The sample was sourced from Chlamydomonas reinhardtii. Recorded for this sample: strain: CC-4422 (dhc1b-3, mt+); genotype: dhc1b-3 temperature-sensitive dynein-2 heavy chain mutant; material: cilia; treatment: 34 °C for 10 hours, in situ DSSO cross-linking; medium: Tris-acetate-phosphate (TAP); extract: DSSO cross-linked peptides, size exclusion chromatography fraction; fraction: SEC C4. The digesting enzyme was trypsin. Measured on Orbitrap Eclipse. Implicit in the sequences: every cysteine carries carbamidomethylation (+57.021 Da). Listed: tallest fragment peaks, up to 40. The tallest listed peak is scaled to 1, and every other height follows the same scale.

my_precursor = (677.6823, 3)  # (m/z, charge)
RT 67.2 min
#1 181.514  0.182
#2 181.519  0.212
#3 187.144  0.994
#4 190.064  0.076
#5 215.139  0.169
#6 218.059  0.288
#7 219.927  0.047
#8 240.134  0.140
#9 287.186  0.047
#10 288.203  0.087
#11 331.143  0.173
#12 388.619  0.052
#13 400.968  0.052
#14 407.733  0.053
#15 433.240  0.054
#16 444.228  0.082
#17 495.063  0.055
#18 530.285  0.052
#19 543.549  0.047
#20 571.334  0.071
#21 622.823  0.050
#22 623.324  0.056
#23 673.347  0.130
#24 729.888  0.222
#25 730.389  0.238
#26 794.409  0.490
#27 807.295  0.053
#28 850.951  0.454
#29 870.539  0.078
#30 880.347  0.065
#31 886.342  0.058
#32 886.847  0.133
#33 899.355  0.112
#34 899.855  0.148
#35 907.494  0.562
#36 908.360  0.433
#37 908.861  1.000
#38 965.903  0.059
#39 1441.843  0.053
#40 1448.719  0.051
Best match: GCLLELTWAGRDELELR
Confidence: 90%
PTMs: only the fixed ones | Monoisotopic mass: 2030.0255 Da | Mass error: -0.2 ppm | Share of listed intensity explained: 39% | Cleavages seen: 7 of 16 | Protein match: Fumarylacetoacetase (CHLRE_17g732802v5, A0A2K3CR34) | Position in protein: 377-393 | Organism: Chlamydomonas reinhardtii | Order taken from the database: G1-C2, W8-E15, L16-R17
Explained peaks:
907.49	y15 2+
794.41	y13 2+
850.95	y14 2+
218.06	b2
730.39	y12 2+ isotope
729.89	y12 2+
331.14	b3
673.35	y11 2+
288.20	y2
444.23	b4
190.06	a2
623.32	y10 2+ isotope
622.82	y10 2+